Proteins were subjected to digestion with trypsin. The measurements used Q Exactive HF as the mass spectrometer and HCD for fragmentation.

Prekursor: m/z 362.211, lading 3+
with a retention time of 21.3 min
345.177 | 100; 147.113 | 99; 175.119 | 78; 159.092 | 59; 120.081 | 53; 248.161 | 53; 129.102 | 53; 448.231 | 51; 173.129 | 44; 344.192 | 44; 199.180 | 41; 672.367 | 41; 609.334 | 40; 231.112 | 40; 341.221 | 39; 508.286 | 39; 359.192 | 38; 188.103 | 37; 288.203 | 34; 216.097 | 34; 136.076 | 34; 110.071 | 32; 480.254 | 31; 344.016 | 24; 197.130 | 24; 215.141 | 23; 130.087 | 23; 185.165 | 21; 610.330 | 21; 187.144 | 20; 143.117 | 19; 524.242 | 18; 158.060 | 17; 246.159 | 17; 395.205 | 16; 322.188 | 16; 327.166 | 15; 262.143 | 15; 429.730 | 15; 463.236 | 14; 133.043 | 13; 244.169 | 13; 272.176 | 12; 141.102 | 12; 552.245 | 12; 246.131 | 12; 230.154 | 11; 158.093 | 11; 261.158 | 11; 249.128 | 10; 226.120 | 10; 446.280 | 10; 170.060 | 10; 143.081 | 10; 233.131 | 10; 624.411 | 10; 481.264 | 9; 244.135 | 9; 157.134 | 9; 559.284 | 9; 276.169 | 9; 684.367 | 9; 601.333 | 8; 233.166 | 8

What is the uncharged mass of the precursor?
1083.611 Da, obtained as 3 × (m/z − 1.00728).

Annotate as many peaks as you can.
129.102 y1-H2O; 130.087 y1-NH3; 147.113 y1; 159.092 W immonium; 199.180 a2; 262.143 y2; 359.192 y3; 429.730 y7 2+; 601.333 y5; 672.367 y6

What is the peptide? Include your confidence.
* LLWANKPDK: 0.99